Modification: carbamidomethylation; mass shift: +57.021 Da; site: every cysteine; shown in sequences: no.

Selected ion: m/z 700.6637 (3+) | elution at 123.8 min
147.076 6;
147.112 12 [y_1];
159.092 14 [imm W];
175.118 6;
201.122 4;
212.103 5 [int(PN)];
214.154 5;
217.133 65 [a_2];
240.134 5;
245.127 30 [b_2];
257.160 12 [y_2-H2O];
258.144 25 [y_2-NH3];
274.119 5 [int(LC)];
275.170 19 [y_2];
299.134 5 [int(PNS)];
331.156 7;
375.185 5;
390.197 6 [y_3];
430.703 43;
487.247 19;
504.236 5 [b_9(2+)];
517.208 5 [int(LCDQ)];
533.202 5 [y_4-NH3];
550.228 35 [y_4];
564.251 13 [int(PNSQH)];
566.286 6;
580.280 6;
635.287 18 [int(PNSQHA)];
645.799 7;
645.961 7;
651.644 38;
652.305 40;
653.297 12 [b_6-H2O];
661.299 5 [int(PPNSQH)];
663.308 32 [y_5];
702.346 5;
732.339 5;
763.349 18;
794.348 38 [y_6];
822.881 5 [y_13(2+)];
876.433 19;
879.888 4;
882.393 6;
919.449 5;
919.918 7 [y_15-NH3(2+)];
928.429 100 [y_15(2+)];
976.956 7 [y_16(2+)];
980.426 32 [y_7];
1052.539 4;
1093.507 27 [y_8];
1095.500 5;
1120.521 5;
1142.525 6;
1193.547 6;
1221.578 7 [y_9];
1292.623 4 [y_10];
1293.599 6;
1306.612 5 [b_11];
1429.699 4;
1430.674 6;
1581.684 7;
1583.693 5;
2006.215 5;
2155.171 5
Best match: FPPNSQHAQLWMLCDQK (confident, 99%)
Molecular formula: C93H138N26O26S2 | Monoisotopic mass: 2098.9717 Da | Mass error: -1.2 ppm | Share of listed intensity explained: 63% | Bonds covered: 13 of 16 | Source protein: Anaphase-promoting complex subunit 5 (ANAPC5, Q9UJX4) | Position in protein: 497-513 | Taxon: Homo sapiens | Precursor neutral mass: 2098.969 Da

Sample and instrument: Biological source: Homo sapiens. Experimental condition: strain: K562; treatment: none (nuclear proteome); extract: nuclear extract, FASP digest; method: label-free, SAX fractionation; fraction: SAX pH 6. The enzyme used for digestion was trypsin. Fragmentation was done with HCD.